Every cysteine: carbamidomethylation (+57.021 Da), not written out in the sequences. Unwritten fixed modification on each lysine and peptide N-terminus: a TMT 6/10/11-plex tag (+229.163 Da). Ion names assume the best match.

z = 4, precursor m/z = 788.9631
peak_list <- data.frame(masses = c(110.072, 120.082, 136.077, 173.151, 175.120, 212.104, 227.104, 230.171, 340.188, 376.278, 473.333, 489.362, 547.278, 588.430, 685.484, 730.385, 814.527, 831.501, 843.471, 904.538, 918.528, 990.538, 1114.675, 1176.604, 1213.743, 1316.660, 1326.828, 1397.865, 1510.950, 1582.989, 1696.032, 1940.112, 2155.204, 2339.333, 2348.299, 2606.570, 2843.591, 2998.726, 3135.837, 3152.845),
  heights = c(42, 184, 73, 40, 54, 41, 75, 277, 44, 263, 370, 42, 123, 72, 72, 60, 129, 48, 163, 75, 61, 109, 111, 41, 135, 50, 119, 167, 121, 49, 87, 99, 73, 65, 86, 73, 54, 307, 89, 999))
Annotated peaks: 376.278 is y1; 588.430 is y3; 814.527 is y5; 1940.112 is y16; 2606.570 is y20; 547.278 is b3; 904.538 is b4; 1114.675 is b6; 1213.743 is b7; 1326.828 is b8; 1397.865 is b9; 1510.950 is b10; 1696.032 is b12; 2155.204 is b16; 2339.333 is b18; 3152.845 is parent; 340.188 is int(PEL); 230.171 is intact tag
First choice: MADKPLVLALANPNPEIAPELVK plus a sodium ion in place of a proton (+21.982 Da), site not determined (confidence 0.90)
From protein: Malic enzyme (NAD-binding) (maeA, Q0K6Z3)
Organism: Cupriavidus necator
Observed mass: 3151.823 Da

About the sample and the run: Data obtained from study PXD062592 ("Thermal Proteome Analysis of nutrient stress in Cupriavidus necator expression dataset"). organism=Cupriavidus necator H16. Conditions of this sample: strain: H16; material: cells. Digestion of the proteins employed trypsin. For these measurements the instrument was Q Exactive. Charge deconvolution was applied to those fragments whose charge was readable.